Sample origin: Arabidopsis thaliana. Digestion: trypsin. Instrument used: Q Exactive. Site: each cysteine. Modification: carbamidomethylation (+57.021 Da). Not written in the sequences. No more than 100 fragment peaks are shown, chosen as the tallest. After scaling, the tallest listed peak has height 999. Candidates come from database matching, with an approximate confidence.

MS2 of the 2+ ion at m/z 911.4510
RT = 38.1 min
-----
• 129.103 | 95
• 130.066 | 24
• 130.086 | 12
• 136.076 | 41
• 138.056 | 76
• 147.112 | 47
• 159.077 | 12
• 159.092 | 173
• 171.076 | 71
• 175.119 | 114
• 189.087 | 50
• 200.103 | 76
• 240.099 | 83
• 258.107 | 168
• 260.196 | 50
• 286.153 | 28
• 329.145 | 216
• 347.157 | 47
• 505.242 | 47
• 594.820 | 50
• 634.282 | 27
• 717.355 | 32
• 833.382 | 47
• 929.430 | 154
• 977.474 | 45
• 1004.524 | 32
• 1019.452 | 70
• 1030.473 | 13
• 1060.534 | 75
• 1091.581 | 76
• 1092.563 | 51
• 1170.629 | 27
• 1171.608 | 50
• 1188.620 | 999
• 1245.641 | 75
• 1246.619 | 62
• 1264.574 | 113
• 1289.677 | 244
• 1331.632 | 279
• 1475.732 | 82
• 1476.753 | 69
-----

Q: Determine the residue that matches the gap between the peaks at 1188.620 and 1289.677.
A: The step is 101.057; threonine (T) has residue mass 101.048 and matches it.

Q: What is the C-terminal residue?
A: The residue is lysine (K).

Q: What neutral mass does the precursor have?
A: Mass (neutral) 1820.887 Da, computed as (m/z − 1.00728) × 2.

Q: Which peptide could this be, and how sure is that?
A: STSAWTPSSTTSRPDIK [0.99]

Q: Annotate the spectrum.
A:
y1 147.112
y2 260.196
y9 1004.524
y10 1091.581
y11 1188.620
y11(2+) 594.820
y12 1289.677
y13 1475.732
b2 189.087
b4 347.157
b6 634.282
y1-H2O 129.103
y1-NH3 130.086
y11-H2O 1170.629
y11-NH3 1171.608
b2-H2O 171.076
b3-H2O 258.107
b4-H2O 329.145
int(SA) 159.077
imm. W 159.092

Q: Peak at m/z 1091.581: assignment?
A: m/z 1091.581 = y10; the last 10 residues (SSTTSRPDIK), charge 1+.

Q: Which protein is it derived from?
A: Syntaxin-71 (SYP71, Q9SF29), residues 130 to 146.

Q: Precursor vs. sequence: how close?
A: The m/z calculates to 911.4525, so the error is -1.7 ppm.

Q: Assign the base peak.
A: The peak at m/z 1188.620 belongs to y11, i.e. the last 11 residues (PSSTTSRPDIK), charge 1+.